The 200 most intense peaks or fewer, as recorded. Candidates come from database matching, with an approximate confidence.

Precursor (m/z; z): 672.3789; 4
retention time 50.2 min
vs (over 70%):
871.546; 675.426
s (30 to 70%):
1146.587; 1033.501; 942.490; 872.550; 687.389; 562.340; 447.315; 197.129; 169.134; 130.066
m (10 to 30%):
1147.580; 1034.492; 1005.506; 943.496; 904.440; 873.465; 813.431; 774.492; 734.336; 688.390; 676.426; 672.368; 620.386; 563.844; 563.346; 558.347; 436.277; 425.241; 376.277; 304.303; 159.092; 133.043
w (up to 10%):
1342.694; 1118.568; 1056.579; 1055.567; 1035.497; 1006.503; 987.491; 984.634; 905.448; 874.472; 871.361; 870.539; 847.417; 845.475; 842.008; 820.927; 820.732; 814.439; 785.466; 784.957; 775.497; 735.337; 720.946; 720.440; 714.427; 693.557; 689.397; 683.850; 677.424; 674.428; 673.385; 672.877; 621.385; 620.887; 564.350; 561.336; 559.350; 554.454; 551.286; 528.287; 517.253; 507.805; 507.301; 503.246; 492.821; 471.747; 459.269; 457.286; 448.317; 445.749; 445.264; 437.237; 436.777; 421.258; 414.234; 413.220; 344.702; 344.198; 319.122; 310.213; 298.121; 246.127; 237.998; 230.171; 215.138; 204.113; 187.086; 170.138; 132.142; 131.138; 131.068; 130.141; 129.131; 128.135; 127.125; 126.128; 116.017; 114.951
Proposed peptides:
* [+229.1629]-QTC[+57.0215]DLGTLESLLLTAPDRPK[+229.1629], probable, 90%
PTMs: a TMT 6/10/11-plex tag on the N-terminus, carbamidomethylation on C3 and a TMT 6/10/11-plex tag on K20 | Elemental formula: C111[13C]8H202N28[15N]2O37S | Monoisotopic mass: 2685.4777 Da | Precursor mass error: +3.3 ppm | Explained intensity: 19% | Backbone bonds with an ion: 12 of 19 | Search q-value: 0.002 | Measured neutral mass: 2685.486 Da | Stretches of unproven order: Q1-T2, C3-D4, S10-L11, T14-A15, P16-P19
Annotated peaks:
133.043,immonium C(cam)
376.277,y1
1005.506,b7
563.844,y8 2+
904.440,b6
734.336,b4
620.386,y9 2+
230.171,intact tag
127.125,reporter ion
131.138,reporter ion
130.141,reporter ion
126.128,reporter ion
507.301,y7 2+
1006.503,b7 13C
129.131,reporter ion
784.957,y12 2+
620.887,y9 2+ 13C
128.135,reporter ion
564.350,y8 2+ 13C
720.440,y11 2+
987.491,b7-H2O
720.946,y11 2+ 13C
847.417,b5
905.448,b6 13C
1118.568,b8
785.466,y12 2+ 13C
735.337,b4 13C
621.385,y9 2+ 13C2
507.805,y7 2+ 13C
561.336,y13 3+
421.258,y5 2+
132.142,reporter ion 13C
459.269,b2

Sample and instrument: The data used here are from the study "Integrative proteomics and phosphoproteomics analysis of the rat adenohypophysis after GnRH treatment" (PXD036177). This sample is of Rattus norvegicus origin. Conditions of this sample: material: adenohypophysis; multiplexed conditions: negative control and GnRH (gonadorelin) treated. Digested with trypsin. Fragmentation was carried out by HCD, with Q Exactive HF as the instrument.